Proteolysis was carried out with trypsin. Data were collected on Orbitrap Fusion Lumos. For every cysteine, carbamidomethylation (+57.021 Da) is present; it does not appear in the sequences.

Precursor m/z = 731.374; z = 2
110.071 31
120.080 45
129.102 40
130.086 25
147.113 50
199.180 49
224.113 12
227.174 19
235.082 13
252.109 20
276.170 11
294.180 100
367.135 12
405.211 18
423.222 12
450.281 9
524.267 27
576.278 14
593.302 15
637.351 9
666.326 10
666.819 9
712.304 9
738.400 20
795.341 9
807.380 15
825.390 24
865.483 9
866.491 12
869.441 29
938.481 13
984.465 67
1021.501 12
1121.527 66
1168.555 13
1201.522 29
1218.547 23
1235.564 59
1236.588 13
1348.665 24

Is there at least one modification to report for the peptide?
None.

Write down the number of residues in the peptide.
12 residues long.

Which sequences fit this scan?
ILNHDMTLTEFK [0.99]

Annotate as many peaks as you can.
147.113 y1
294.180 y2
423.222 y3
524.267 y4
637.351 y5
738.400 y6
869.441 y7
984.465 y8
1121.527 y9
1235.564 y10
1348.665 y11
227.174 b2
593.302 b5
825.390 b7
938.481 b8
1168.555 b10
129.102 y1-H2O
130.086 y1-NH3
276.170 y2-H2O
405.211 y3-H2O
1218.547 y10-NH3
666.326 y11-NH3^2+
576.278 b5-NH3
807.380 b7-H2O
1021.501 b9-H2O
199.180 a2
224.113 internal-NH-CO
252.109 internal-NH
367.135 internal-NHD
110.071 immonium H
120.080 immonium F

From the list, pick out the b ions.
b2, b5, b7, b8 and b10.

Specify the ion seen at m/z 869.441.
m/z 869.441 is identified as y7, representing the last 7 residues (MTLTEFK), charge 1+.